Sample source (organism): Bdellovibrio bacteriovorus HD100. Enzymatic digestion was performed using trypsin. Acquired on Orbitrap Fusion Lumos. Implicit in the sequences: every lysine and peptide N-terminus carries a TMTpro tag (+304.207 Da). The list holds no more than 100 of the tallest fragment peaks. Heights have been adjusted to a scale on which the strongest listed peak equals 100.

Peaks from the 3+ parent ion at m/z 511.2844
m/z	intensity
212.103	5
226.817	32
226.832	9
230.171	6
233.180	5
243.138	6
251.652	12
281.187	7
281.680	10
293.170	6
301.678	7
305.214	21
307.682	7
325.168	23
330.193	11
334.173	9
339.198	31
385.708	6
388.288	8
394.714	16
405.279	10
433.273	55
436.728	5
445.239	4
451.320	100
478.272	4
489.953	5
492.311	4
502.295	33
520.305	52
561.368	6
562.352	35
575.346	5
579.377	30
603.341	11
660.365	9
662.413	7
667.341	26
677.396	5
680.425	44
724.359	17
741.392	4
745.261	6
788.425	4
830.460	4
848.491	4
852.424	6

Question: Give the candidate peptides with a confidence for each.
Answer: QSM(ox)GQTQK
Confidence in the match: secure, 99%

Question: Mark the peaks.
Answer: 451.320: y_1+; 579.377: y_2+; 680.425: y_3+; 433.273: b_1+; 520.305: b_2+; 667.341: b_3+; 724.359: b_4+; 852.424: b_5+; 561.368: y_2-H2O+; 562.352: y_2-NH3+; 281.680: y_2-NH3++; 662.413: y_3-H2O+; 502.295: b_2-H2O+; 603.341: b_3-CH4SO+; 660.365: b_4-CH4SO+; 788.425: b_5-CH4SO+; 405.279: a_1+; 492.311: a_2+; 489.953: parent-CH4SO+++; 305.214: cleaved tag

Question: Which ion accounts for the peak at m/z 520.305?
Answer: The ion observed at m/z 520.305 is b_2+. It represents the first 2 residues (QS), charge 1+.

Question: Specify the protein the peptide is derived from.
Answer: Sec-independent protein translocase protein TatA (tatA, Q6ML26), residues 65 to 72.